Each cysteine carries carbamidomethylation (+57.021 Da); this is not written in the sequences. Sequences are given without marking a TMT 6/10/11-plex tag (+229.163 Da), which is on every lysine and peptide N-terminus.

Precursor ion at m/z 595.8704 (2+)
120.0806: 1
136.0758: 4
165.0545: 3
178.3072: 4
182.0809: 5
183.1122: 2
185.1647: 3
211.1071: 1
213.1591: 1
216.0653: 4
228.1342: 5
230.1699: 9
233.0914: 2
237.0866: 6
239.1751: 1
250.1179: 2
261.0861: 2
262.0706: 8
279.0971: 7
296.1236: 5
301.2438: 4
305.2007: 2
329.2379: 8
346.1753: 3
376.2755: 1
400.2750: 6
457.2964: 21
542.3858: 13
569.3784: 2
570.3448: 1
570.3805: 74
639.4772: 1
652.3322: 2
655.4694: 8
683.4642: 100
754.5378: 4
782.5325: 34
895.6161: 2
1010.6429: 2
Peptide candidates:
1. VAGLLVLNY (prob. 0.99)
Matched intensity: 86% | Backbone bonds with an ion: 8 of 8 | From protein: Carbamoyl-phosphate synthase [ammonia], mitochondrial (Cps1, Q8C196) | Protein positions: 128-136 | Species: Mus musculus | Precursor neutral mass: 1189.726 Da | Specificity: one end was not made by the enzyme
Assignments:
120.0806: 1 unassigned
136.0758: 4 imm Y
165.0545: 3 unassigned
178.3072: 4 unassigned
182.0809: 5 y1
183.1122: 2 unassigned
185.1647: 3 LV-CO internal
211.1071: 1 unassigned
213.1591: 1 LV internal
216.0653: 4 unassigned
228.1342: 5 LN internal
230.1699: 9 intact tag
233.0914: 2 unassigned
237.0866: 6 unassigned
239.1751: 1 unassigned
250.1179: 2 unassigned
261.0861: 2 unassigned
262.0706: 8 unassigned
279.0971: 7 y2-NH3
296.1236: 5 y2
301.2438: 4 a1
305.2007: 2 unassigned
329.2379: 8 b1
346.1753: 3 unassigned
376.2755: 1 unassigned
400.2750: 6 b2
457.2964: 21 b3
542.3858: 13 a4
569.3784: 2 unassigned
570.3448: 1 unassigned
570.3805: 74 b4
639.4772: 1 unassigned
652.3322: 2 unassigned
655.4694: 8 a5
683.4642: 100 b5
754.5378: 4 a6
782.5325: 34 b6
895.6161: 2 b7
1010.6429: 2 unassigned

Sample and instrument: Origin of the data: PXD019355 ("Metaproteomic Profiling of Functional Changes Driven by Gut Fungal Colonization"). Sample from Mus musculus. Sample conditions: material: jejunal tissue. enzyme=trypsin. Run on Orbitrap Fusion Lumos, fragmented with HCD.